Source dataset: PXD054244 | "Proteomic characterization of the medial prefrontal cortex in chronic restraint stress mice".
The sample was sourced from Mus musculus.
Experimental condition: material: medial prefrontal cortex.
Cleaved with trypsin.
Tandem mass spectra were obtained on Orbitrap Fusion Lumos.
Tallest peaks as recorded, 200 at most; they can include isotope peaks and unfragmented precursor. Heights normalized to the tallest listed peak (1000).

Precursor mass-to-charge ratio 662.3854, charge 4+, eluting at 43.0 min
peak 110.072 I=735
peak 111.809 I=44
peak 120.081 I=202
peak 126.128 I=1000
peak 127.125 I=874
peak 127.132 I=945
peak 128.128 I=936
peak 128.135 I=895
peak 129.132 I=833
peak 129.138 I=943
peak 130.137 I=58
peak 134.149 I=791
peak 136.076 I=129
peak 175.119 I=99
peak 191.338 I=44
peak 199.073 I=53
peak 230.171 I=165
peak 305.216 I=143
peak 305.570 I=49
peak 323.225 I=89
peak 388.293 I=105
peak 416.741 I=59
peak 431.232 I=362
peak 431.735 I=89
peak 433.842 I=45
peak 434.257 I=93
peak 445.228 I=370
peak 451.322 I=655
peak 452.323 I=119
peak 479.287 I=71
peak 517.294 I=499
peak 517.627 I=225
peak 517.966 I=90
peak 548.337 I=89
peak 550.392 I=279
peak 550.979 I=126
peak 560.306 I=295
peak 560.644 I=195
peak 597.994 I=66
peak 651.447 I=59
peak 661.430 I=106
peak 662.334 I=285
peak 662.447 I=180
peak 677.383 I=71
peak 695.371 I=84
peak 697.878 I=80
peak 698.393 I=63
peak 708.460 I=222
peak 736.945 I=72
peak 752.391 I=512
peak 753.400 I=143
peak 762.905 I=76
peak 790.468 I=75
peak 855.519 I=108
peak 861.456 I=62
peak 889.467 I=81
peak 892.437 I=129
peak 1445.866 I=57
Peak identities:
- 110.072: immonium H
- 120.081: immonium F
- 126.128: reporter
- 127.125: reporter
- 127.132: reporter
- 128.128: reporter
- 128.135: reporter
- 129.132: reporter
- 129.138: reporter
- 130.137: reporter
- 134.149: reporter
- 305.216: cleaved tag
- 434.257: b1
- 445.228: b6++
- 451.322: y1
- 452.323: y1 M+1
- 517.294: b9+++
- 517.627: b9+++ M+1
- 517.966: b9+++ M+2
- 548.337: internal K[+304.2071]D
- 550.392: y2
- 560.306: b10+++
- 560.644: b10+++ M+1
- 597.994: b11+++
- 651.447: y3
- 677.383: internal K[+304.2071]DE
- 695.371: b4
- 708.460: y4
- 752.391: b5
- 753.400: b5 M+1
- 790.468: internal IK[+304.2071]DE
- 855.519: y5
ID: [+304.2071]-EFGGGHIK[+304.2071]DELFGTVK[+304.2071] (confidence 0.99)
Modifications: a TMTpro tag on the N-terminus, a TMTpro tag on K8 and a TMTpro tag on K16 | Molecular formula: C103[13C]21H195N23[15N]6O33 | Precursor mass error: +4.8 ppm | Organism: Mus musculus | Neutral mass: 2645.512 Da